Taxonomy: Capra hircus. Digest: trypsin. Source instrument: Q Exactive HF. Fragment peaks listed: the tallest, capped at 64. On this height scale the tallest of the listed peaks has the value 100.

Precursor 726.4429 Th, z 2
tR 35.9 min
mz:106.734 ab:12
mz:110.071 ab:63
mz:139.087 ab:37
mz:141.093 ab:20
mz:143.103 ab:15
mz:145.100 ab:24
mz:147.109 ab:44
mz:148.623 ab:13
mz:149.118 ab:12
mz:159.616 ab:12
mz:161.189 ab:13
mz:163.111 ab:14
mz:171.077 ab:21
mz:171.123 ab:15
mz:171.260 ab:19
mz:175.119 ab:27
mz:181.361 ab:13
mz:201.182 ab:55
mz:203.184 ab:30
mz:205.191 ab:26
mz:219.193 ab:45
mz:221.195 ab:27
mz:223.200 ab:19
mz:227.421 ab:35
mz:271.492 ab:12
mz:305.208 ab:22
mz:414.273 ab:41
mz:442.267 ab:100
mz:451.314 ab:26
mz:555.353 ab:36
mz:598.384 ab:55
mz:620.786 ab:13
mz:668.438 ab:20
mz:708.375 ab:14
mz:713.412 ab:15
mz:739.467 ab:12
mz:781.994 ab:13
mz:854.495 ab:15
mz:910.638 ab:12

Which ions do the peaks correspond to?
451.314	y1 +K[+304.2054]
598.384	y2 +F
442.267	b1 +[+304.2054]-H
555.353	b2 +I
668.438	b3 +L
854.495	b5 +GE
414.273	a1
110.071	immonium H
305.208	tag ion

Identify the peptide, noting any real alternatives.
[+304.2054]-HILGEFK[+304.2054] (90%)

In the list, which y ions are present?
y1 and y2.

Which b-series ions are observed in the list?
b1, b2, b3 and b5.

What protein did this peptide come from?
Ubiquitin associated and SH3 domain containing A (UBASH3A, A0A452FP00), residues 474 to 480; number of other genes with the same peptide: 1.